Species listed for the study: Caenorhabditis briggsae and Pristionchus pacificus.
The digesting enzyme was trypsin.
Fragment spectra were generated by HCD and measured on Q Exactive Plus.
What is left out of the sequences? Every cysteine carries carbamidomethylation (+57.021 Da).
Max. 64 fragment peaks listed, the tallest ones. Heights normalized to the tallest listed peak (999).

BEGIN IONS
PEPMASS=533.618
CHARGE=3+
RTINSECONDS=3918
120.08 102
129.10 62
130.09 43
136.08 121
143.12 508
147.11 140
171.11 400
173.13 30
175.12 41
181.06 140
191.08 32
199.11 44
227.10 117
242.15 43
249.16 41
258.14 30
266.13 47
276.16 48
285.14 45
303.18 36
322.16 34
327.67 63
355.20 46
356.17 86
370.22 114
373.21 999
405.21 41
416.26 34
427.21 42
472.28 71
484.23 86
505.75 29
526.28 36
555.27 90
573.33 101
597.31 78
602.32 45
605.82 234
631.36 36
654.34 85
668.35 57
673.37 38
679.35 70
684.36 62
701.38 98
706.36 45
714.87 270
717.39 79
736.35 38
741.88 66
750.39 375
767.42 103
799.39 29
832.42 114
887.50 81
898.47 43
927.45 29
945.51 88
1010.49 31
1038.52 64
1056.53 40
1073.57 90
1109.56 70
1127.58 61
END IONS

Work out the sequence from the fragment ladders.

The neutral mass calculated from the precursor m/z 533.618 and charge 3+ is 1597.832 Da.

y series, C-terminal end first, starting from the mass of water plus a proton (19.018):
y1 147.11: +128.09 = K
y2 276.16: +129.05 = E
y3 373.21: +97.05 = P
y4 472.28: +99.07 = V
y5 573.33: +101.05 = T
y6 701.38: +128.05 = Q
y7 832.42: +131.04 = M
y8 945.51: +113.09 = L/I
y9 1073.57: +128.06 = Q
Between the last y ion and the whole peptide (MH+): 525.27 = residues left unassigned

b ions read from the N-terminal end; the starting point is a proton (1.007):
b2 171.11: +170.10 = a gap that may be A + V, or G + L/I (this step gives no order)
b3 242.15: +71.04 = A
b5 526.28: +284.13 = a gap that may be F + H (this step gives no order)
b6 654.34: +128.06 = Q
b7 767.42: +113.08 = L/I
b8 898.47: +131.05 = M
b10 1127.58: +229.11 = a gap that may be Q + T (this step gives no order)

Sequence with mass gaps: [gap 170.10]A[gap 284.13]QLMQTVPEK. Mass does not tell L from I, so L stands for either.

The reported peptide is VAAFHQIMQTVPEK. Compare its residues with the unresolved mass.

Gap 170.10 -> VA (170.106)
Gap 284.13 -> FH (284.127)
Its calculated mass is 1597.829 Da, and the precursor gives 1597.832.

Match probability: 0.99
Matched peaks: 120.08 immonium F; 129.10 y1-H2O; 130.09 y1-NH3; 143.12 a2; 147.11 y1; 171.11 b2; 199.11 PE-CO internal; 227.10 PE internal; 242.15 b3; 258.14 y2-H2O; 266.13 HQ internal; 276.16 y2; 285.14 FH internal; 327.67 b6++; 355.20 y3-H2O; 356.17 AFH internal; 373.21 y3; 427.21 AAFH internal; 472.28 y4; 484.23 AFHQ internal; 526.28 b5; 573.33 y5; 605.82 y10++; 654.34 b6; 679.35 y11++; 684.36 y6-NH3; 701.38 y6; 706.36 y12-NH3++; 714.87 y12++; 741.88 y13-NH3++; 750.39 y13++; 767.42 b7; 832.42 y7; 898.47 b8; 945.51 y8; 1056.53 y9-NH3; 1073.57 y9; 1109.56 b10-H2O; 1127.58 b10